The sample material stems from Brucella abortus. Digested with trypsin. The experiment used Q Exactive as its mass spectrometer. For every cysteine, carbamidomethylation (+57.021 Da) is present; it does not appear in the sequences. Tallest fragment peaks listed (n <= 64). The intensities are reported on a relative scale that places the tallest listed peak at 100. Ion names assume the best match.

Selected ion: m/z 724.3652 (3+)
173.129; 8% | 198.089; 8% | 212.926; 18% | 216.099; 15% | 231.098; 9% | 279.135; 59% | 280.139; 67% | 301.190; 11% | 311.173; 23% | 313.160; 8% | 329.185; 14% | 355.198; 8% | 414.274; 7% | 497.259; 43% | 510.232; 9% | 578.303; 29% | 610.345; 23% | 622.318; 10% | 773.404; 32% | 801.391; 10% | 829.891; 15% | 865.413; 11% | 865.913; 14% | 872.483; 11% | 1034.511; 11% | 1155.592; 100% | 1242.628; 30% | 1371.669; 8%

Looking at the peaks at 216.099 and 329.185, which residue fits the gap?
Observed difference: 113.086. Matching residue: leucine or isoleucine (L/I). Residue mass: 113.084.

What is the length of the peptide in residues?
It has 21 residues.

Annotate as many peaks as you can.
y4 = 497.259 | y5 +L = 610.345 | y6 +Y = 773.404 | y7 +V = 872.483 | y10 +PGE = 1155.592 | y10(2+) = 578.303 | y11 +S = 1242.628 | y12 +E = 1371.669 | y14(2+) +TE = 801.391 | y15(2+) +G = 829.891 | y16(2+) +A = 865.413 | b3 +AGS = 216.099 | b4 +L = 329.185 | b3-H2O = 198.089 | b4-H2O = 311.173 | a4 = 301.190 | internal TE = 231.098 | y16(2+) iso1 = 865.913

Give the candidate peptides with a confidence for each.
- AGSLLAGTEESPGEVYLHQGR, 99%

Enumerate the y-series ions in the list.
y4, y5, y6, y7, y10, y11, y12, y14, y15 and y16.

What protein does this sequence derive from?
Inosine-5'-monophosphate dehydrogenase (guaB, Q577G1), residues 368 to 388.

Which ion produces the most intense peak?
The peak at m/z 1155.592 comes from y10, that is, the last 10 residues (PGEVYLHQGR), charge 1+.